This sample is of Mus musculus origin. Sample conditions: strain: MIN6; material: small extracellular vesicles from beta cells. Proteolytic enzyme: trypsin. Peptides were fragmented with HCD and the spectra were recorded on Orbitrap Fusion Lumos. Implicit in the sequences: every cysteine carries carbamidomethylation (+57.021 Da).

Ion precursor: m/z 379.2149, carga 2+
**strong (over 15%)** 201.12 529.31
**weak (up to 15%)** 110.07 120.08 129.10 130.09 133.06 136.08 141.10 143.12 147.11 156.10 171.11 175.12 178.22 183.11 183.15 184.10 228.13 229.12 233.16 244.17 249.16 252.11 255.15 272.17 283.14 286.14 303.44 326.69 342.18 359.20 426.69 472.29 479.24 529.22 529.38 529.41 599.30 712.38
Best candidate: DIGLSPR
Confidence in the match: 95%
Theoretical neutral mass: 756.4130 Da
Mass error: +3.0 ppm
Intensity explained: 74%
Cleavages seen: 5 of 6
Observed mass: 756.415 Da
Order taken from the database: D1-I2
Fragment matches:
y1 +R	175.12
y2 +P	272.17
y3 +S	359.20
y4 +L	472.29
y5 +G	529.31
b2 +DI	229.12
b3 +G	286.14
y2-NH3	255.15
y3-NH3	342.18
y4-NH3 2+	228.13
a2	201.12
int(IG-CO)	143.12
int(IG)	171.11